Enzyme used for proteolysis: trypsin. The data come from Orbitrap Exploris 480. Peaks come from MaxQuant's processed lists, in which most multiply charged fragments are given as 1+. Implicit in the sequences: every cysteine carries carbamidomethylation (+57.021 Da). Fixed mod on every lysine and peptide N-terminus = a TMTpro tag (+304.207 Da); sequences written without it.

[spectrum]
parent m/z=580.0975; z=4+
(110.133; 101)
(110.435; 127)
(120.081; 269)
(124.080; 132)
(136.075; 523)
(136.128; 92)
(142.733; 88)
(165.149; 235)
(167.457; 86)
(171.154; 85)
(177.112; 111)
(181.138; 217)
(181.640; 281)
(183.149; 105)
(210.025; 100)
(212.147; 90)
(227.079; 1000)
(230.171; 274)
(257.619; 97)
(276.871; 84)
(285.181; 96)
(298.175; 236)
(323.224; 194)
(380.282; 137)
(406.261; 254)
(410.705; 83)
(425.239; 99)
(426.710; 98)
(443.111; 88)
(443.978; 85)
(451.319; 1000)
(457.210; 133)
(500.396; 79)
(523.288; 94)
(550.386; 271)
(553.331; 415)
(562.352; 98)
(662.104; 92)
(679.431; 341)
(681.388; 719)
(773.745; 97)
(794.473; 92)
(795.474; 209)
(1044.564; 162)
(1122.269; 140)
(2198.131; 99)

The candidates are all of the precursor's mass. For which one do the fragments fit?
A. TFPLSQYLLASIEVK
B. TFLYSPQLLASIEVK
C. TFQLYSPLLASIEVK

Option: C; peptide: TFQLYSPLLASIEVK.

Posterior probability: 99%
Assigned peaks:
* 120.081 = Imm-F
* 136.075 = Imm-Y
* 298.175 = int(SPL)
* 406.261 = b1
* 451.319 = y1
* 550.386 = y2
* 553.331 = b2
* 679.431 = y3
* 681.388 = b3
* 794.473 = b4
* 1044.564 = b6